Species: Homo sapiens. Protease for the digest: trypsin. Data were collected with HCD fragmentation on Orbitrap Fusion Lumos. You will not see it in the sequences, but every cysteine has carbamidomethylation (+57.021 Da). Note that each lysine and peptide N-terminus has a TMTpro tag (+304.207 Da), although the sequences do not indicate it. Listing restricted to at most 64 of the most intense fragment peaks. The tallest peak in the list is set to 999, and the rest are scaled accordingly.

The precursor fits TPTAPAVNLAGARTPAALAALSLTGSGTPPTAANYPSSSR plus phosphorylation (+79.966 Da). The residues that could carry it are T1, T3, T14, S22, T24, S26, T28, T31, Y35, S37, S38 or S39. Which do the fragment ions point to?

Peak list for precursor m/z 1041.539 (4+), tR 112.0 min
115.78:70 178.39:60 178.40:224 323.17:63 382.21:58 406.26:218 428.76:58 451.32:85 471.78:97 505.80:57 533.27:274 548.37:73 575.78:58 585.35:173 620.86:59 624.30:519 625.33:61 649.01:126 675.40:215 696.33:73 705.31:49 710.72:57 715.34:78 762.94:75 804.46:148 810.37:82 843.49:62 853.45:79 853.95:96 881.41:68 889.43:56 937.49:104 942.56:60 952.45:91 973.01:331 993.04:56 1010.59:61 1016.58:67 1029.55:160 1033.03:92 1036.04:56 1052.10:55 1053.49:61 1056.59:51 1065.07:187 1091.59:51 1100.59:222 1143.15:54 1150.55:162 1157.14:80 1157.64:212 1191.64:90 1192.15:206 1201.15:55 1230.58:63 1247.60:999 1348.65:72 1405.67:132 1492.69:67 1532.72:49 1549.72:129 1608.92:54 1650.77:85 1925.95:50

The modification sits at T14, so the peptide is TPTAPAVNLAGART[Phospho]PAALAALSLTGSGTPPTAANYPSSSR. Agreement with b17++ at 973.01, b19++ at 1065.07 and b20++ at 1100.59 is found for T14 but not for S22. With the modification on T14 there is a fit to b17++ at 973.01, b19++ at 1065.07 and b20++ at 1100.59; with it on T24 there is not. It is T14, and not T3, that fits b4 at 675.40, b13++ at 762.94 and b6 at 843.49.

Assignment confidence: 99%
Peaks accounted for: 533.27 y5, 696.33 y6, 810.37 y7, 881.41 y8, 952.45 y9, 1053.49 y10, 1150.55 y11, 575.78 y11++, 1247.60 y12, 624.30 y12++, 1348.65 y13, 1405.67 y14, 1492.69 y15, 1549.72 y16, 1650.77 y17, 406.26 b1, 675.40 b4, 843.49 b6, 942.56 b7, 1056.59 b8, 762.94 b13++, 853.45 b14++, 937.49 b16++, 973.01 b17++, 1029.55 b18++, 1065.07 b19++, 1100.59 b20++, 1157.14 b21++, 1230.58 y12-NH3, 804.46 b14-H3PO4++, 1091.59 b20-H2O++, 1191.64 b22-H2O++, 1192.15 b22-NH3++, 382.21 int PAVN, 853.95 b14++ isotope, 1157.64 b21++ isotope